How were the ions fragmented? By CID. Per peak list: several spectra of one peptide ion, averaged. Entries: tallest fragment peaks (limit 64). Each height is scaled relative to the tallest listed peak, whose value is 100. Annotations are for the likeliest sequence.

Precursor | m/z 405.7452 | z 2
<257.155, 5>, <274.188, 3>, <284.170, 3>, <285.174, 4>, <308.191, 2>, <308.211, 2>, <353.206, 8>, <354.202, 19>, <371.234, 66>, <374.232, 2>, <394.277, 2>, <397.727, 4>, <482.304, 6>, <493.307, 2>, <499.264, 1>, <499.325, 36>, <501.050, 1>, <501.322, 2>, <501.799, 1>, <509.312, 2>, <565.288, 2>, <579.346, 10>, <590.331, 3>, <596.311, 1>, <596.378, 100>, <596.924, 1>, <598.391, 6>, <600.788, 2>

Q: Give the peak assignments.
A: 274.188 = y2, 371.234 = y3, 499.325 = y4, 596.378 = y5, 257.155 = y2-NH3, 354.202 = y3-NH3, 482.304 = y4-NH3, 579.346 = y5-NH3, 284.170 = a3

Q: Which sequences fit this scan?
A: DVPKPVR 95%

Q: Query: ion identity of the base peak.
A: m/z 596.378: y5, the last 5 residues (PKPVR), charge 1+.

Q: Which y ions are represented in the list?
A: y2, y3, y4 and y5.

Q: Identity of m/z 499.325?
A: At m/z 499.325: y4, corresponding to the last 4 residues (KPVR), charge 1+.